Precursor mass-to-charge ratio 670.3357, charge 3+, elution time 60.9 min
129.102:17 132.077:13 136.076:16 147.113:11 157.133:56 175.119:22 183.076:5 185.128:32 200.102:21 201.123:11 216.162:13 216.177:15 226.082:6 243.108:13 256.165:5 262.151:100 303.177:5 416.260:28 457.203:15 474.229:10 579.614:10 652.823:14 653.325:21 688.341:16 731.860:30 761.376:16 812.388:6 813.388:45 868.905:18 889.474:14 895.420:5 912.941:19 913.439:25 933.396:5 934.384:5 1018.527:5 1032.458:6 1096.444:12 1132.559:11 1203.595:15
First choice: AIAQYSATANEKTEDIGAR
Probability: 0.99
Mods: none | Molecular formula: C84H137N25O32 | Calculated mass: 2007.9861 Da | Share of listed intensity explained: 60% | Bonds covered: 13 of 18 | Measured neutral mass: 2007.985 Da
Assigned peaks:
Y immonium	136.076
a2	157.133
y1	175.119
b2	185.128
internal-AQ	200.102
b3	256.165
y3	303.177
y4	416.260
y12^2	652.823
y12^2+i	653.325
y13^2	688.341
y14^2	731.860
y7	761.376
y15^2	813.388
y16-17^2	868.905
y8	889.474
y17^2	912.941
y17^2+i	913.439
y10	1132.559
y11	1203.595

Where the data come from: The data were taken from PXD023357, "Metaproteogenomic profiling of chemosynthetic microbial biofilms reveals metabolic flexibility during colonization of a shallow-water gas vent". The protease used was trypsin.